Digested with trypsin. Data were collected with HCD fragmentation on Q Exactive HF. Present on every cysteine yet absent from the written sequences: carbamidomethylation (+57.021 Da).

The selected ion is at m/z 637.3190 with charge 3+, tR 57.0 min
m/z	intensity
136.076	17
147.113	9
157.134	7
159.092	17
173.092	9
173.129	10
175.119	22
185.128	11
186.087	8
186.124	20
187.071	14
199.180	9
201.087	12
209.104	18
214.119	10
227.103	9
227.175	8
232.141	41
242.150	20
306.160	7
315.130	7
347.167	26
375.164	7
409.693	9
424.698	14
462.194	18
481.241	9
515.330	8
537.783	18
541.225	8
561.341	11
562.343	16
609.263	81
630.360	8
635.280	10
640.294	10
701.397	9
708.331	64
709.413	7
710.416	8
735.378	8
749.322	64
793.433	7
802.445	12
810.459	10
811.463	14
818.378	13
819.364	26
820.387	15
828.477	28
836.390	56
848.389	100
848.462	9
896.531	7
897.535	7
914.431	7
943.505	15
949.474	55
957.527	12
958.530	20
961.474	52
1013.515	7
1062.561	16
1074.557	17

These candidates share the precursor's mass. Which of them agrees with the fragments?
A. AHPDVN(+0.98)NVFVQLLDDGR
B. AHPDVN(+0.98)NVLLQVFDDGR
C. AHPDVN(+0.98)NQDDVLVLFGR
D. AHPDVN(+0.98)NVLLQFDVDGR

The answer is B.

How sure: 85%
Alternatives: AHPDVNN(+0.98)VLLQVFDDGR, probability 5%
Annotation for the first candidate: {"y1": 175.119, "internal NV-CO": 186.124, "internal LL-CO": 199.180, "b2": 209.104, "internal NV": 214.119, "internal LL": 227.175, "y2": 232.141, "internal LQ": 242.150, "b3": 306.160, "y3": 347.167, "b7^2": 375.164, "y7-H2O^2": 409.693, "b8^2": 424.698, "y4": 462.194, "b9^2": 481.241, "b10^2": 537.783, "internal PDVN(+0.98)N": 541.225, "y5": 609.263, "b6": 635.280, "internal PDVN(+0.98)NV": 640.294, "y6": 708.331, "b7": 749.322, "y7-H2O": 818.378, "y7-NH3": 819.364, "y7": 836.390, "b8": 848.389, "y8": 949.474, "b9": 961.474, "y9": 1062.561, "b10": 1074.557}